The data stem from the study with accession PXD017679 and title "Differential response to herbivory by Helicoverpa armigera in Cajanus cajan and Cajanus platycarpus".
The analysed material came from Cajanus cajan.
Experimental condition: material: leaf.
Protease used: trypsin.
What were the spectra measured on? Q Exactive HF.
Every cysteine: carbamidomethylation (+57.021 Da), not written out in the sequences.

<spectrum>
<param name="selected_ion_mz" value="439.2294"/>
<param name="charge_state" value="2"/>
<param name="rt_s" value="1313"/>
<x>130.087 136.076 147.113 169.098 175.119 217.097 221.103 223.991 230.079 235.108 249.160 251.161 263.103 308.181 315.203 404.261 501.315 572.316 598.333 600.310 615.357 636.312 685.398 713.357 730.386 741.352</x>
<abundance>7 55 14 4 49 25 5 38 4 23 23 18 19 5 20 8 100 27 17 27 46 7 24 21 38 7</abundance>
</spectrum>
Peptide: FDNPTKR (confidence 0.99)
Mods: none; Molecular formula: C38H60N12O12; Precursor mass error: -1.3 ppm; Intensity explained: 55%; Backbone bonds with an ion: 5 of 6; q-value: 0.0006; Organism: Cajanus cajan
Annotated peaks:
* 175.119 = y1
* 230.079 = internal DN
* 235.108 = a2
* 251.161 = y4^2
* 263.103 = b2
* 308.181 = y5^2
* 404.261 = y3
* 501.315 = y4
* 598.333 = y5-NH3
* 615.357 = y5
* 713.357 = y6-NH3
* 730.386 = y6